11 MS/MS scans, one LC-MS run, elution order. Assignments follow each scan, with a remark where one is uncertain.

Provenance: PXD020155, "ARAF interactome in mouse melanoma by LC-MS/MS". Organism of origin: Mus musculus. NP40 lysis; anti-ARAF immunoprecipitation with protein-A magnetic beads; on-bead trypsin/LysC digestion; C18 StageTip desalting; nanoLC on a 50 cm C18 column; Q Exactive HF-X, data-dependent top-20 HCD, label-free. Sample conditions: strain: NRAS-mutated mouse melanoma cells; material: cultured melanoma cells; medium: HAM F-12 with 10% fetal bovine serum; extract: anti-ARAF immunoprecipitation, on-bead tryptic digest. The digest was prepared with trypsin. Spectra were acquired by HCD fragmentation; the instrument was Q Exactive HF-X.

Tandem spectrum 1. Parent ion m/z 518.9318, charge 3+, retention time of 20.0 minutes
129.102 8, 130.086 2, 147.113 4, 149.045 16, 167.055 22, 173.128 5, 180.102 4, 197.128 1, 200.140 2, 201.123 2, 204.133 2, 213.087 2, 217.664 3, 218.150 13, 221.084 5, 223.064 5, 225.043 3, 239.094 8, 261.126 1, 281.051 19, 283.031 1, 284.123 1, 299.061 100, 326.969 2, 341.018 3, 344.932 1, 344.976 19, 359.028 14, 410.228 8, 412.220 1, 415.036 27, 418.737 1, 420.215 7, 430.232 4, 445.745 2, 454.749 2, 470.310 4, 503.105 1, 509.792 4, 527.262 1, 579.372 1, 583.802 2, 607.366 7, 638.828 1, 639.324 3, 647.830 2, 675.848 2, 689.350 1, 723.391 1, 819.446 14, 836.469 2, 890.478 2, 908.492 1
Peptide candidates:
* LM[+15.9949]QLVDHRGGGGGGGK (prob. 90%)
Mods: oxidation on M2
Elemental formula: C63H107N23O21S
Cleavages seen: 7 of 15
Organism: Mus musculus
Annotated peaks: 129.10 y(1)-H2O, 420.22 y(10)^2, 147.11 y(1), 639.32 y(14)-NH3^2, 647.83 b(13)^2, 130.09 y(1)-NH3, 583.80 y(13)^2, 204.13 y(2), 197.13 b(2)-CH4SO, 527.26 y(12)^2, 261.13 b(2), 638.83 y(14)-H2O^2
Probable second peptide in the scan: SLLRHPDAK [z=2] - 201.12 b(2), 218.15 y(2), 430.23 y(4), 470.31 b(4), 607.37 b(5), 723.39 y(6), 819.45 b(7), 836.47 y(7), 890.48 b(8)

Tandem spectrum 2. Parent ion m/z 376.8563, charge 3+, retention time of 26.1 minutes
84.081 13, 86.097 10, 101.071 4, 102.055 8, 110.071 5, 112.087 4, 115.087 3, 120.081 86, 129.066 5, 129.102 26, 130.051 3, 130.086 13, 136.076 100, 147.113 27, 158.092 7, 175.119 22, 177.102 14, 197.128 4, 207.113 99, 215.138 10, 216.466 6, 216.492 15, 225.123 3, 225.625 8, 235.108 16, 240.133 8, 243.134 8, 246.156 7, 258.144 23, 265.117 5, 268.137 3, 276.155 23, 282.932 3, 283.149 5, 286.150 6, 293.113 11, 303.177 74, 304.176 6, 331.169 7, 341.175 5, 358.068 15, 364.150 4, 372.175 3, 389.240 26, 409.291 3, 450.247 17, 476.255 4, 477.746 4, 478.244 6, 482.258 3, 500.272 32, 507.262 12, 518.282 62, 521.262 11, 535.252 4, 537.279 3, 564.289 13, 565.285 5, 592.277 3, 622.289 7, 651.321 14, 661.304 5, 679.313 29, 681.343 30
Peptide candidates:
* SSRFSGGFGAR (prob. 99%)
Mods: none
Elemental formula: C48H73N17O15
Cleavages seen: 10 of 10
Organism: Mus musculus
Annotated peaks: 120.08 imm F, 303.18 y(3), 679.31 b(7), 175.12 y(1), 450.25 y(4), 651.32 y(7), 564.29 y(6), 507.26 y(5), 521.26 y(10)^2, 225.63 y(4)^2, 622.29 b(6), 331.17 b(3), 158.09 y(1)-NH3, 246.16 y(2), 478.24 b(4), 286.15 y(3)-NH3, 661.30 b(7)-H2O, 112.09 imm R-NH3, 477.75 y(9)^2

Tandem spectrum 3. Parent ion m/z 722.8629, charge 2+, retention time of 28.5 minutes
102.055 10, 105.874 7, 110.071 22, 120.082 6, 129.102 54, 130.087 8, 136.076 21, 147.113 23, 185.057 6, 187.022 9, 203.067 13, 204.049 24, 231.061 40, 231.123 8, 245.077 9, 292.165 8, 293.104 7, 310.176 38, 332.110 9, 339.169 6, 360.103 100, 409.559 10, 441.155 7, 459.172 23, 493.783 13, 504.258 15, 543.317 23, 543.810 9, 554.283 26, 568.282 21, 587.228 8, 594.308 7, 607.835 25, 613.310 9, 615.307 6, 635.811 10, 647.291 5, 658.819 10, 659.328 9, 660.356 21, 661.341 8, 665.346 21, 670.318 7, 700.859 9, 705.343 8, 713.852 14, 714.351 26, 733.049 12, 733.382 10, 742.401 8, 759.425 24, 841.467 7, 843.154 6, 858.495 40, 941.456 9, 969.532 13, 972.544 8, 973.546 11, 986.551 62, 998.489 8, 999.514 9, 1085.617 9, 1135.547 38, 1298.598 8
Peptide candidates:
* DDEVQVVRGHYK (prob. 99%)
Mods: none
Elemental formula: C62H97N19O21
Cleavages seen: 11 of 11
Annotated peaks: 360.10 b(3), 986.55 y(8), 129.10 y(1)-H2O, 858.50 y(7), 231.06 b(2), 310.18 y(2), 1135.55 b(10), 714.35 parent-NH3^2, 607.84 y(10)^2, 759.43 y(6), 147.11 y(1), 543.32 y(9)^2, 459.17 b(4), 110.07 imm H, 660.36 y(5), 136.08 imm Y, 665.35 y(11)^2, 568.28 b(10)^2, 504.26 y(4), 713.85 parent-H2O^2, 203.07 a(2), 493.78 y(8)^2, 969.53 y(8)-NH3, 102.06 imm E, 1085.62 y(9), 245.08 DE internal, 332.11 a(3), 998.49 b(9), 130.09 y(1)-NH3, 587.23 b(5), 292.17 y(2)-H2O, 742.40 y(6)-NH3, 841.47 y(7)-NH3

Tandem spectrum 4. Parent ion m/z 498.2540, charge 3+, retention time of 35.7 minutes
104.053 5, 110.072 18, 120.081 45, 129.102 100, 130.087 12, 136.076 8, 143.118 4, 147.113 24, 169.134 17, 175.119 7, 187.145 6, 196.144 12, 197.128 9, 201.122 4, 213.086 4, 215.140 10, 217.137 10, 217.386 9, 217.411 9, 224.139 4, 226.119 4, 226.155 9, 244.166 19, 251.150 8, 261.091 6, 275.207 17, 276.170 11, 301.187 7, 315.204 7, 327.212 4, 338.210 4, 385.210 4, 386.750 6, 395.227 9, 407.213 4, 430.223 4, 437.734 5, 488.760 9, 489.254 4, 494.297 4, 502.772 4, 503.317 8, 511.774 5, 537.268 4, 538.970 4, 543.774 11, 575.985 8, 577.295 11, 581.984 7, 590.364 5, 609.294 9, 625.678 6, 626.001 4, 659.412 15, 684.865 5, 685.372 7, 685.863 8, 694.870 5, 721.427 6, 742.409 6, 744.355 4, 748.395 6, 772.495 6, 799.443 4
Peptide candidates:
* FKMPDM[+15.9949]HFKAPK (prob. 99%)
Mods: oxidation on M6
Elemental formula: C69H105N17O16S2
Cleavages seen: 7 of 11
Organism: Mus musculus
Annotated peaks: 129.10 y(1)-H2O, 120.08 imm F, 147.11 y(1), 244.17 y(2), 110.07 imm H, 130.09 y(1)-NH3, 543.77 y(9)^2, 276.17 b(2), 577.30 y(10)-CH4SO^2, 609.29 y(10)^2, 226.16 y(2)-H2O, 315.20 y(3), 590.36 y(5), 104.05 imm M, 437.73 y(7)^2, 511.77 y(9)-CH4SO^2, 407.21 b(3)

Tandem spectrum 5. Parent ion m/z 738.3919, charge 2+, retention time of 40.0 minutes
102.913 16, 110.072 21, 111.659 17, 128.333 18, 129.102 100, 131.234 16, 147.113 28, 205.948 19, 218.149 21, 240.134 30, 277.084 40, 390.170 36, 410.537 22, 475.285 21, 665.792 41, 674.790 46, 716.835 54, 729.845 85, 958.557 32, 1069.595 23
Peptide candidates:
* M[+15.9949]EIQEIQLKEAK (prob. 75%)
* M[+15.9949]ELQEIQLKEAK (prob. 25%)
Mass alone cannot separate the I and L versions.
Annotated peaks (top candidate): 129.10 y(1)-H2O, 277.08 b(2), 390.17 b(3), 958.56 y(8), 147.11 y(1), 1069.60 y(9)-NH3, 475.29 y(4), 218.15 y(2)

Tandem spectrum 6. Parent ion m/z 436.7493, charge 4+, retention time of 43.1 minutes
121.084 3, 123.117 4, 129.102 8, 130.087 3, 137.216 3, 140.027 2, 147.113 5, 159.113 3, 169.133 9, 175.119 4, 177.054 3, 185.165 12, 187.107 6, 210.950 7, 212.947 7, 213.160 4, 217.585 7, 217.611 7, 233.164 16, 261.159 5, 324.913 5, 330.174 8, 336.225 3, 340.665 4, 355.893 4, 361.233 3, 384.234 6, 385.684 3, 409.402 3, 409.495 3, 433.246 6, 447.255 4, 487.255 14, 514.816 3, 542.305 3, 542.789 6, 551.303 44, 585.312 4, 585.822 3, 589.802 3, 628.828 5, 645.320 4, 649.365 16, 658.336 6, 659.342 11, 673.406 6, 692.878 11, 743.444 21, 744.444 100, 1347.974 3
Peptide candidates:
* FIVSPVPESRLRESK (prob. 90%)
Mods: none
Elemental formula: C78H130N22O23
Cleavages seen: 5 of 14
Organism: Mus musculus
Annotated peaks: 551.30 y(9)^2, 649.37 y(11)^2, 233.16 a(2), 692.88 y(12)^2, 129.10 y(1)-H2O, 542.79 y(9)-NH3^2, 433.25 y(11)^3, 147.11 y(1), 261.16 b(2), 447.26 b(4), 542.31 y(9)-H2O^2, 130.09 y(1)-NH3

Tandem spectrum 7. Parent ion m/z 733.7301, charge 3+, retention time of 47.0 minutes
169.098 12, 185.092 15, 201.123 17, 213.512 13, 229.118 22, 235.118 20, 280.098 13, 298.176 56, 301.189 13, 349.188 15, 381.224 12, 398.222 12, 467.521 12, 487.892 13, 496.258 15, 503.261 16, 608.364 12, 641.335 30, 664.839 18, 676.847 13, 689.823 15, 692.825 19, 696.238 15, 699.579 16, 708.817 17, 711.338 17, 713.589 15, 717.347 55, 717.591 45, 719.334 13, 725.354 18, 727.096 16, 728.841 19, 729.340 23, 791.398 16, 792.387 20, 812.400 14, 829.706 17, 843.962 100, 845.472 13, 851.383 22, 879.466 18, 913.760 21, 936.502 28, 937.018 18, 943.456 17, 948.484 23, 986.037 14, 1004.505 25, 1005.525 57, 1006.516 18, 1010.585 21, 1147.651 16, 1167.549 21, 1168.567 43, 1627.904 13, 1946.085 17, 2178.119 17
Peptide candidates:
* LDVNAPDIDVHGPEGKLKGPK (prob. 90%)
Mods: none
Elemental formula: C97H159N27O31
Cleavages seen: 8 of 20
Organism: Mus musculus
Annotated peaks: 843.96 y(16)^2, 936.50 y(18)^2, 229.12 b(2), 1010.59 y(10), 879.47 y(17)^2, 725.35 b(7), 201.12 a(2), 1147.65 y(11), 986.04 y(19)^2, 301.19 y(3)

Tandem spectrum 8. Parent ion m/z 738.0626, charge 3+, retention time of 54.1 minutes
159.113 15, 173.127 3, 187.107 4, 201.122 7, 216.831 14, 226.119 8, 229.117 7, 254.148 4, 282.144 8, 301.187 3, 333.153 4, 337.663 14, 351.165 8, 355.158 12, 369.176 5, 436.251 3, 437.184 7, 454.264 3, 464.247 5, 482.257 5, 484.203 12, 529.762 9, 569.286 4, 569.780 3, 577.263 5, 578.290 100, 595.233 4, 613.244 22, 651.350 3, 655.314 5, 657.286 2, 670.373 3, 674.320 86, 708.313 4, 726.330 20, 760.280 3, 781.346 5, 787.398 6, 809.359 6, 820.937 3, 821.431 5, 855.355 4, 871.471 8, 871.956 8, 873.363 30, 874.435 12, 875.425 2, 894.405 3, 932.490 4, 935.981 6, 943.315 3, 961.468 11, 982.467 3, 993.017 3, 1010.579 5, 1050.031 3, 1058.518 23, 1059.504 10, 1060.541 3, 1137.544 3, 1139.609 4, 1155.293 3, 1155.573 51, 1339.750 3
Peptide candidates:
* LDIETSDVSLEGPEGKLKGPK (prob. 90%)
Mods: none
Elemental formula: C96H162N24O35
Cleavages seen: 8 of 20
Organism: Mus musculus
Annotated peaks: 871.47 y(17)^2, 229.12 b(2), 201.12 a(2), 935.98 y(18)^2, 1010.58 y(10), 301.19 y(3), 1339.75 y(13), 820.94 y(16)^2, 1050.03 y(20)^2, 670.37 y(13)^2
Probable second peptide in the scan: SVPQEEEIM[+15.9949]PPSSLPSNNSR [z=3] - 187.11 b(2), 577.26 y(5), 674.32 y(6), 787.40 y(7), 874.44 y(8), 961.47 y(9), 1058.52 y(10), 1155.57 y(11)

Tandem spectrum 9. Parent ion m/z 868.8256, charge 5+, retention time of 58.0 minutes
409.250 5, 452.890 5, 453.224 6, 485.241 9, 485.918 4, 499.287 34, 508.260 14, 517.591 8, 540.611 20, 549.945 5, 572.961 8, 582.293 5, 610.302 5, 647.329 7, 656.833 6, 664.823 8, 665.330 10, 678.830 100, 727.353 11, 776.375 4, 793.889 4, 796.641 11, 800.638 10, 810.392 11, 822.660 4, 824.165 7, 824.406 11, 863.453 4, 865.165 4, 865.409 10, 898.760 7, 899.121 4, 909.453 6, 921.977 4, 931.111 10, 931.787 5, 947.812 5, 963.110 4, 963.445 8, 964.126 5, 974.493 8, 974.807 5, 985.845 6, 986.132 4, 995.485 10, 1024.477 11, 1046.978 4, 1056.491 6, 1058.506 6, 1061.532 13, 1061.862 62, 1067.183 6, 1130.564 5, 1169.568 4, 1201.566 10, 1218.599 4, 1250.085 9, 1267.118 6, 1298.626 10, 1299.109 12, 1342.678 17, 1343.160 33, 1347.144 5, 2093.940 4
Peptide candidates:
* RGPSRYGPQYGHPPPPPPPPDYGPHADSPVLM[+15.9949]VYGLDQSK (prob. 90%)
Mods: oxidation on M32
Elemental formula: C197H287N53O57S
Cleavages seen: 14 of 39
Organism: Mus musculus
Annotated peaks: 678.83 b(12)^2, 1343.16 b(25)-NH3^2, 810.39 y(7), 824.41 b(15)^2, 727.35 b(13)^2, 995.49 y(28)^3, 1201.57 y(22)^2, 1298.63 y(24)^2, 865.41 parent-NH3^5, 1250.09 y(23)^2, 485.24 b(13)^3, 517.59 b(14)^3, 963.45 b(27)^3, 647.33 y(6), 453.22 b(12)^3+i, 909.45 y(8), 1056.49 y(9), 1347.14 y(25)^2, 582.29 b(16)^3, 549.95 b(15)^3, 452.89 b(12)^3, 610.30 b(11)^2, 1169.57 y(10)

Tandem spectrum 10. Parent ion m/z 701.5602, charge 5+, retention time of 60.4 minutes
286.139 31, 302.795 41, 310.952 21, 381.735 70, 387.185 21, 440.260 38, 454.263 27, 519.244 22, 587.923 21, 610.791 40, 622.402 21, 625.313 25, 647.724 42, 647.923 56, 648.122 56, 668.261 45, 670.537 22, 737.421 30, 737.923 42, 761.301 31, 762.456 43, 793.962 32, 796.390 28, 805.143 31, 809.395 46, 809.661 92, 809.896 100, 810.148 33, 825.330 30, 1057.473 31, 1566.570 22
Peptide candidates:
* VGIPQEHVDHDDFDANQLLNKINEPPKPAPR (prob. 60%)
Annotated peaks: 381.74 y(7)^2, 647.92 y(28)^5+i, 648.12 y(28)^5+2i, 762.46 y(7), 737.92 y(13)^2+i, 647.72 y(28)^5, 440.26 y(4), 793.96 y(14)^2, 737.42 y(13)^2, 454.26 y(12)^3

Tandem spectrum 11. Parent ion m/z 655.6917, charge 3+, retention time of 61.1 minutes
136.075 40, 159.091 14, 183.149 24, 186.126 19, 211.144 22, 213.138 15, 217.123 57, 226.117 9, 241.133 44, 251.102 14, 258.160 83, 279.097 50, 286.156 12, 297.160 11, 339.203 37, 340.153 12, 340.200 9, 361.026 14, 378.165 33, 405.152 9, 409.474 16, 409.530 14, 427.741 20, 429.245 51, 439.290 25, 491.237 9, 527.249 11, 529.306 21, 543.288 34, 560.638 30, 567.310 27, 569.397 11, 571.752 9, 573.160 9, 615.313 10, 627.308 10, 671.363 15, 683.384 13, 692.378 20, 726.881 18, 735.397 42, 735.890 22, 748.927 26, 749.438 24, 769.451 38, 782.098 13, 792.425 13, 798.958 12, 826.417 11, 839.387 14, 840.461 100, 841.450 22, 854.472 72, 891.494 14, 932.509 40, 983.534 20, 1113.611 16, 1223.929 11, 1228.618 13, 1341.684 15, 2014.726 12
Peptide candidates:
* WVPLQIDMKPEVPREK (prob. 90%)
Mods: none
Elemental formula: C90H145N23O24S
Cleavages seen: 7 of 15
Organism: Mus musculus
Annotated peaks: 840.46 y(14)^2, 258.16 a(2), 854.47 y(7), 735.40 y(12)^2, 339.20 PLQ internal, 567.31 PLQID internal, 529.31 y(4), 427.74 y(7)^2, 726.88 y(12)-NH3^2, 1113.61 y(9), 671.36 y(11)^2, 159.09 imm W, 1228.62 y(10), 286.16 b(2)
Probable second peptide in the scan: YDVYLINPQGK [z=2] - 279.10 b(2), 378.17 b(3), 429.25 y(4), 543.29 y(5), 769.45 y(7)